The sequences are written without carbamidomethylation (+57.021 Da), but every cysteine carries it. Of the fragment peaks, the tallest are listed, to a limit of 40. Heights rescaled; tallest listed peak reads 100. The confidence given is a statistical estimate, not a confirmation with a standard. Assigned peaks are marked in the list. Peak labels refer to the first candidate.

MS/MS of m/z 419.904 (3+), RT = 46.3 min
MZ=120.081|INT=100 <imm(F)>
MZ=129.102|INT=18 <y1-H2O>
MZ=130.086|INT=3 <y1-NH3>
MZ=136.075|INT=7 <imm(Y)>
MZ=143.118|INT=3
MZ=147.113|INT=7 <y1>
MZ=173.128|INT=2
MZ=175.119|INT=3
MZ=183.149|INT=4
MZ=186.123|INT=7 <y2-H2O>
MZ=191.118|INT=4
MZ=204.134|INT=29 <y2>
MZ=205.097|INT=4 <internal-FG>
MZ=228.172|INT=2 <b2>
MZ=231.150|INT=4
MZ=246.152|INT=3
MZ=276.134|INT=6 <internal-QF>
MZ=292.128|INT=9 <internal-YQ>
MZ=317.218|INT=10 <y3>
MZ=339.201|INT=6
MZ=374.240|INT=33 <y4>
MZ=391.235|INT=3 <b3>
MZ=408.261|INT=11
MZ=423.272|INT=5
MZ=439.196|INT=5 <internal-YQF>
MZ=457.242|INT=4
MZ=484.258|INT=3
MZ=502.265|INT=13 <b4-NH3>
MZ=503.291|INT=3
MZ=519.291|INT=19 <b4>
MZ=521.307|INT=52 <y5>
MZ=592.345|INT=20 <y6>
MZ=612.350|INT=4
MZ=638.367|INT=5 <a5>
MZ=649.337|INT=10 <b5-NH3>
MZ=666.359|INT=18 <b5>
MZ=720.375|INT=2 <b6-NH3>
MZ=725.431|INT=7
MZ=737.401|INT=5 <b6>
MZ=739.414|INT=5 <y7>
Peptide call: KVYQFAFGLGK, 99%
Formula: C62H92N14O14
Backbone bonds with an ion: 9 of 10
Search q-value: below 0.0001
Protein: Defective in cullin neddylation protein (SMACR_02077, A0A8S8ZXG9)
Protein positions: 259-269
Precursor neutral mass: 1256.690 Da

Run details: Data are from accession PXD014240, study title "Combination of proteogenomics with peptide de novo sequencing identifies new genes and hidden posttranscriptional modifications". This one is from Sordaria macrospora. Sample details: strain: R19027 (wild type); genotype: wild type; genome: PRJNA391581; material: mycelium; time: 7 days; medium: BMM liquid medium; method: trypsin digestion, pH 8. The digestion used trypsin.